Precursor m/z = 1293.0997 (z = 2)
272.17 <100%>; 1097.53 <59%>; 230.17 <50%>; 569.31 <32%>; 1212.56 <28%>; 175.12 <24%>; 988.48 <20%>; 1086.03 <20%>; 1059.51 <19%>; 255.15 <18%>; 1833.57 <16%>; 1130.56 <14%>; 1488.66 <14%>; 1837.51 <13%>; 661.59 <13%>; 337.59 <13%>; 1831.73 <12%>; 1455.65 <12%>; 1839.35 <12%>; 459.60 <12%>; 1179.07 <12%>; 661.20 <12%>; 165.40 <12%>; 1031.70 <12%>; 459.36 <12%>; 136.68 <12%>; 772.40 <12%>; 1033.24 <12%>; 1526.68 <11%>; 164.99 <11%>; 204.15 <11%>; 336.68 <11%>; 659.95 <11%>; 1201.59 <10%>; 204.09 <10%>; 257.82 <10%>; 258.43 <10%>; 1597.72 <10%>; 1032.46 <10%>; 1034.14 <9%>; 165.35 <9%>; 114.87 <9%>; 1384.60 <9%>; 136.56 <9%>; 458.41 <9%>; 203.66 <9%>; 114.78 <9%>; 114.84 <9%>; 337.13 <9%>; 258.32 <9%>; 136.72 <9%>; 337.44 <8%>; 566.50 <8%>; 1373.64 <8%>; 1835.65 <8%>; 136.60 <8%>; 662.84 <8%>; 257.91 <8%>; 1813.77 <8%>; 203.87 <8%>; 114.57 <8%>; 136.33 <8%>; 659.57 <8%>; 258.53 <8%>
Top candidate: [Acetyl]-ADADK[TMT6plex]SEAAAGDDGSQQQPAEPR, 0.99
PTMs: acetylation on the N-terminus and a TMT 6/10/11-plex tag on K5
Error: +0.3 ppm
Explained intensity: 52%
Protein: Myelin expression factor 2 (Myef2, Q8C854)
Organism: Mus musculus
Measured neutral mass: 2584.185 Da
Fragment assignments:
ion	m/z
y1	175.12
tag ion	230.17
y2-NH3	255.15
y2	272.17
y5	569.31
b5	772.40
b7	988.48
b8	1059.51
y19^2	1086.03
y10	1097.53
b9	1130.56
y21^2	1179.07
b10	1201.59
y11	1212.56
b12	1373.64
y13	1384.60
y14	1455.65
b13	1488.66
y15	1526.68
y16	1597.72

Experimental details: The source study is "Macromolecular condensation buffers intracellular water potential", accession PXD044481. The analysed material came from Mus musculus. The sample: material: primary lung fibroblasts; tmt channels: control, hypoosmotic, hyperosmotic, low temperature, high temperature (duplicates) mixed in one run. Proteolysis: trypsin. Data were collected with HCD fragmentation on Q Exactive.